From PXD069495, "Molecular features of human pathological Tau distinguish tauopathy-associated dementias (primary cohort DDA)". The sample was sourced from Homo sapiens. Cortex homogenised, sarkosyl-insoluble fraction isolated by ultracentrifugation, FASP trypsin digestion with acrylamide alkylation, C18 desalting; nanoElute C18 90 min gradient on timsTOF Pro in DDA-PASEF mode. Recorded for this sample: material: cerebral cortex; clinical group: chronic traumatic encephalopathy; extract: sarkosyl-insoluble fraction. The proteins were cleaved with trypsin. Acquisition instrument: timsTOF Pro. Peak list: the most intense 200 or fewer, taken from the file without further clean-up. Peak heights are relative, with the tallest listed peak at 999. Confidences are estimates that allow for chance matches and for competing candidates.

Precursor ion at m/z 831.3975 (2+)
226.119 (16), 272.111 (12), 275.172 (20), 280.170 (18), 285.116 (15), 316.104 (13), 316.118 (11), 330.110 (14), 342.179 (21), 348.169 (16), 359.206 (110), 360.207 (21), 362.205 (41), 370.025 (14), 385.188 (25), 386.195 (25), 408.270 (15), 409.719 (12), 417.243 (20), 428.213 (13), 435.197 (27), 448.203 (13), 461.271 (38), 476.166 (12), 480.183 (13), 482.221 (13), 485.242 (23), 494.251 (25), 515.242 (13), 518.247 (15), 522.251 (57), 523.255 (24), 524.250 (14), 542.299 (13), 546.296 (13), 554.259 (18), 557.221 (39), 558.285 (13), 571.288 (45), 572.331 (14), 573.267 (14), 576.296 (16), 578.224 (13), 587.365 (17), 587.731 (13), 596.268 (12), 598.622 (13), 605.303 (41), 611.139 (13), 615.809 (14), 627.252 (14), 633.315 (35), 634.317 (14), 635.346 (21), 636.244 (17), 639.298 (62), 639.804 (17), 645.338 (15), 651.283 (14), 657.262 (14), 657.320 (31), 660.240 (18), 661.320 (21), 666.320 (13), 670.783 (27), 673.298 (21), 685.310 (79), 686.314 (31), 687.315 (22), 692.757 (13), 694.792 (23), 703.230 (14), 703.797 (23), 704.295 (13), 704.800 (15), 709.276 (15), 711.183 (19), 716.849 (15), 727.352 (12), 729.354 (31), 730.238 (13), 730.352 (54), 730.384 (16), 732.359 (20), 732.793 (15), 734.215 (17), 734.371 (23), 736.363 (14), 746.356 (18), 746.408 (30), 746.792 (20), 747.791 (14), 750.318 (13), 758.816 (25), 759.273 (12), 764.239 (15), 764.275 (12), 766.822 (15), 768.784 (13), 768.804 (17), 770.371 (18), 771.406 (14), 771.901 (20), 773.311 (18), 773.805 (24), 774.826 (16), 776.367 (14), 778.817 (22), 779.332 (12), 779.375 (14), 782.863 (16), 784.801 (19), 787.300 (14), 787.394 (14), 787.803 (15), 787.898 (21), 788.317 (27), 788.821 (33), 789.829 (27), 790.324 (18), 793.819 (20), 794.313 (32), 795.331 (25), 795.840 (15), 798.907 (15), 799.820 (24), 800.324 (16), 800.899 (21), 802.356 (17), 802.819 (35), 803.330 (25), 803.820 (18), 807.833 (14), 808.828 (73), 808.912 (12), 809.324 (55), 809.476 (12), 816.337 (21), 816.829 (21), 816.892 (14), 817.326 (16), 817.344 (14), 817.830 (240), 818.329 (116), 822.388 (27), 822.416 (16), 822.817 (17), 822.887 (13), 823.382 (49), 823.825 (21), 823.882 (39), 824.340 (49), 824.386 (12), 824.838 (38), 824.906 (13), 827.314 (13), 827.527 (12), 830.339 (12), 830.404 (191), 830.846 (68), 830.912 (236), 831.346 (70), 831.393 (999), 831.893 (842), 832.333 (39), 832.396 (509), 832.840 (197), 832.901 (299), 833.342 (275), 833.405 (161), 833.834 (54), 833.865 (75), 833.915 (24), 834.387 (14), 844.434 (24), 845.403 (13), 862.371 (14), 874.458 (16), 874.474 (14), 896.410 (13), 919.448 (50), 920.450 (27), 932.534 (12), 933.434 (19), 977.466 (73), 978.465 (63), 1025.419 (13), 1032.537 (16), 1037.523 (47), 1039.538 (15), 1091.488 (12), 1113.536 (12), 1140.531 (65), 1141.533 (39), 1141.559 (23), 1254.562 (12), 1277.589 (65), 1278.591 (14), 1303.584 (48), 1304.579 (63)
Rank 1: PC(+71.04)IHYFTGTPDPSR
Estimated probability: 99%
Molecular formula: C74H108N20O22S; Precursor mass error: +8.2 ppm; Matched intensity: 45%; Backbone bonds with an ion: 8 of 13; Source protein: Secernin-1 (SCRN1, Q12765); Stretches of unproven order: F6-T7, G8-T9, P10-D11, P12-R14
Identified fragments: 272.111 is b2; 342.179 is y3-NH3; 359.206 is y3; 360.207 is y3 iso1; 385.188 is b3; 494.251 is a4; 522.251 is b4; 523.255 is b4 iso1; 554.259 is y5-NH3; 571.288 is y5; 639.298 is y11++; 639.804 is y11++ iso1; 657.320 is a5; 685.310 is b5; 686.314 is b5 iso1; 687.315 is b5 iso2; 729.354 is y7; 782.863 is y13++; 822.388 is p-H2O++; 822.887 is p-H2O++ iso1; 831.393 is p++; 831.893 is p++ iso1; 832.396 is p++ iso2; 832.901 is p++ iso3; 933.434 is b7; 977.466 is y9; 978.465 is y9 iso1; 1091.488 is b9; 1140.531 is y10; 1141.533 is y10 iso1; 1277.589 is y11; 1278.591 is y11 iso1; 1303.584 is b11; 1304.579 is b11 iso1